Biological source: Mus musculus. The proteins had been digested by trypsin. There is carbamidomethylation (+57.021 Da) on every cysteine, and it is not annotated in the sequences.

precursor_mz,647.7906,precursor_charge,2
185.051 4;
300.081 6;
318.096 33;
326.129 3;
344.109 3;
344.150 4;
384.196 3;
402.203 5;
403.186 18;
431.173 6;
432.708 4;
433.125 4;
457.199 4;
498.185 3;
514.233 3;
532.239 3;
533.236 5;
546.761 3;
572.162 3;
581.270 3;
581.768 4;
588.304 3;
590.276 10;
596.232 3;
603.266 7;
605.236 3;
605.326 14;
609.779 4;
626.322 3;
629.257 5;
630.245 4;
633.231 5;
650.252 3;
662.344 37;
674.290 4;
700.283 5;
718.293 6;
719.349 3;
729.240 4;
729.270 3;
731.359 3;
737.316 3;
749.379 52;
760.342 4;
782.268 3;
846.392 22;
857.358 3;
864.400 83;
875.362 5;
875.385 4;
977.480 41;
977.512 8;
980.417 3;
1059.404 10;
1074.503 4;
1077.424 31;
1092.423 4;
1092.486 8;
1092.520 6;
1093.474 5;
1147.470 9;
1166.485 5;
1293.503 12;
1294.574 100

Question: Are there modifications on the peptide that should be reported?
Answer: The answer is no.

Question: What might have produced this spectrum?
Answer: DSDIDSGGSKDAK
Est. probability: 0.99

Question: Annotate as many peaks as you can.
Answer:
605.326 → y6
662.344 → y7
749.379 → y8
864.400 → y9
432.708 → y9(2+)
977.480 → y10
1092.520 → y11
546.761 → y11(2+)
590.276 → y12(2+)
318.096 → b3
431.173 → b4
633.231 → b6
1077.424 → b11
588.304 → y6-NH3
731.359 → y8-H2O
846.392 → y9-H2O
1074.503 → y11-H2O
581.270 → y12-H2O(2+)
581.768 → y12-NH3(2+)
300.081 → b3-H2O
729.270 → b8-H2O
1059.404 → b11-H2O
605.236 → a6
1294.574 → precursor

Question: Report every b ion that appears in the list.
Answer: b3, b4, b6 and b11.

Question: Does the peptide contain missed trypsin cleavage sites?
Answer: The chain stayed uncut after K10, which makes 1.

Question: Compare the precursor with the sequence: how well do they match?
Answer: By calculation the m/z is 647.7915, which means an error of -1.4 ppm.